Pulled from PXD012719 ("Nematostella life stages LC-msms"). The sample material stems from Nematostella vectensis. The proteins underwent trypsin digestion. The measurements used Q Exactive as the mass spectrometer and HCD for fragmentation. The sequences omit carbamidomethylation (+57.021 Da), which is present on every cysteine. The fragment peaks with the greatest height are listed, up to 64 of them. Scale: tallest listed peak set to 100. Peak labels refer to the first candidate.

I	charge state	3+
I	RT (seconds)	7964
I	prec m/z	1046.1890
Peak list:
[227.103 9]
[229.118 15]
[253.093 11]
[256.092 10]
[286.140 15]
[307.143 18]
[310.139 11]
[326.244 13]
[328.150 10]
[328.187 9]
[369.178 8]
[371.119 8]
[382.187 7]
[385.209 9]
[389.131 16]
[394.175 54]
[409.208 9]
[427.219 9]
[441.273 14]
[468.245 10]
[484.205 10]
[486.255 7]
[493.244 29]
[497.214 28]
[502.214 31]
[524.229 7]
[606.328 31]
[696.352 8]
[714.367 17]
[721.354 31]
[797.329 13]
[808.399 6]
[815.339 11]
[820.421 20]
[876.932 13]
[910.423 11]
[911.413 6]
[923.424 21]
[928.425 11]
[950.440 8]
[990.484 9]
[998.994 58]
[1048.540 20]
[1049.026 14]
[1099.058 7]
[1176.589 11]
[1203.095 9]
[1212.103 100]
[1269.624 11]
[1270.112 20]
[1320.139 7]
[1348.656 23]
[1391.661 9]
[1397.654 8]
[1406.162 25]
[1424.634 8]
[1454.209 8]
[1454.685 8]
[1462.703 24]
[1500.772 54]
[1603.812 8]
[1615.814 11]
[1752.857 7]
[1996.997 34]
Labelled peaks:
307.14,y(2) +CK
394.18,y(3) +S
493.24,y(4) +V
606.33,y(5) +I
721.35,y(6) +D
820.42,y(7) +V
1176.59,y(10) +ENL
1500.77,y(13) +PNL
1615.81,y(14) +D
808.40,y(14) 2+
1752.86,y(15) +H
876.93,y(15) 2+
1997.00,y(17) +PF
998.99,y(17) 2+
1048.54,y(18) 2+ +V
1099.06,y(19) 2+ +T
1212.10,y(21) 2+ +PE
1269.62,y(22) 2+ +D
1320.14,y(23) 2+ +T
1348.66,y(24) 2+ +G
1406.16,y(25) 2+ +D
1462.70,y(26) 2+ +I
326.24,b(3) +IVI
441.27,b(4) +D
714.37,b(7) +GTD
990.48,y(17)-NH3 2+
1203.10,y(21)-H2O 2+
1397.65,y(25)-NH3 2+
696.35,b(7)-H2O
227.10,internal PE
229.12,internal ID
253.09,internal HD
286.14,internal IDG
310.14,internal PET-H2O
328.15,internal PET
328.19,internal VID
382.19,internal PFH
385.21,internal VIDG
389.13,internal DGTD
427.22,internal PETV
497.21,internal PFHD
Call: IVIDGTDPETVPFHDPNLENLVDIVSCK, almost certain
Mods: only the fixed ones; Theoretical neutral mass: 3135.5434 Da; Mass error: +0.6 ppm; Explained intensity: 76%; Precursor neutral mass: 3135.545 Da